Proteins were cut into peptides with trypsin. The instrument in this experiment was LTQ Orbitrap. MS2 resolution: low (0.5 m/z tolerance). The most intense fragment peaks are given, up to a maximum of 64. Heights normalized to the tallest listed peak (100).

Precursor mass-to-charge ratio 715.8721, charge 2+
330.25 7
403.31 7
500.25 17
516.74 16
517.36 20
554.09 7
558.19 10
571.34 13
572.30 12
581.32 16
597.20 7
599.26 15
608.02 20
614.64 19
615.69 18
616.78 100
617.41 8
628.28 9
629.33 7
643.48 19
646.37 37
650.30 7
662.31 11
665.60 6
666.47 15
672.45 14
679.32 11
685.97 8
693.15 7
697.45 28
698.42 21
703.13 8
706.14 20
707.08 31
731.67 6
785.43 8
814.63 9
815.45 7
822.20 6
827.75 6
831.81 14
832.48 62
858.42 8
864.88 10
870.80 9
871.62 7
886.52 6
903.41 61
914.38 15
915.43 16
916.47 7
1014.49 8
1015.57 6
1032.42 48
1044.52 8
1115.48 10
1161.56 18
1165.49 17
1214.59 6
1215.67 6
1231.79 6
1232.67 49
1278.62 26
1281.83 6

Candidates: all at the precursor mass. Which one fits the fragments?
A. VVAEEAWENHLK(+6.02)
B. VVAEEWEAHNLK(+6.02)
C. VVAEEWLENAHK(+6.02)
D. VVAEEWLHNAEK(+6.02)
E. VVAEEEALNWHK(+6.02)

A: VVAEEAWENHLK(+6.02).

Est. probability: 99%
Assigned peaks: 403.31 = y3, 500.25 = a5 or y4-NH3, 516.74 = y8(2+), 517.36 = y4, 571.34 = a6, 581.32 = b6-H2O or y9(2+), 599.26 = b6, 616.78 = y10(2+), 628.28 = y5-H2O, 646.37 = y5, 666.47 = y11(2+), 707.08 = parent-H2O(2+), 785.43 = b7, 832.48 = y6, 903.41 = y7, 914.38 = b8, 1014.49 = y8-H2O, 1032.42 = y8, 1161.56 = y9, 1165.49 = b10, 1214.59 = y10-H2O, 1215.67 = y10-NH3, 1232.67 = y10, 1278.62 = b11